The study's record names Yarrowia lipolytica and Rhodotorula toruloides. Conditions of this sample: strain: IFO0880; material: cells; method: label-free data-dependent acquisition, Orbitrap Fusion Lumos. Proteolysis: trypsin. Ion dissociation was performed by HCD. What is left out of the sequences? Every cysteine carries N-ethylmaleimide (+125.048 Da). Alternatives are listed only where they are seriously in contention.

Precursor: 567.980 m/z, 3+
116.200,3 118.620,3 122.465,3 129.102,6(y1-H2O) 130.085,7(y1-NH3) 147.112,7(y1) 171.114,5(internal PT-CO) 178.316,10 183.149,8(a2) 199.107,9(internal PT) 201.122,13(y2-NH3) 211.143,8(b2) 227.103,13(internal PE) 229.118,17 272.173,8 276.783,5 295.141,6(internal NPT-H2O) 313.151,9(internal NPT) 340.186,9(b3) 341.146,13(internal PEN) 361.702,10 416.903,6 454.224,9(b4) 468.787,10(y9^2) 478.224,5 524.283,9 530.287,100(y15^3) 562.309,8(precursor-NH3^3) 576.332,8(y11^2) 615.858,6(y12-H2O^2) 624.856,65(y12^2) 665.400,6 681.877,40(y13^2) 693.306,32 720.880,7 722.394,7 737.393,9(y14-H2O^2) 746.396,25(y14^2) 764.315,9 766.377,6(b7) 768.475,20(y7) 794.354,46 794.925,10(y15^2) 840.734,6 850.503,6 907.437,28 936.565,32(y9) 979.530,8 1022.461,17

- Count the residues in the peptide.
  Residue count: 16.

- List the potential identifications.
  LPENPTNPAPRPVTAK
Match confidence: 99%
Probably co-isolated: LDITSQTDDK (2+, m/z 568.28): 229.118 b2; 693.306 y6; 794.354 y7; 907.437 y8; 1022.461 y9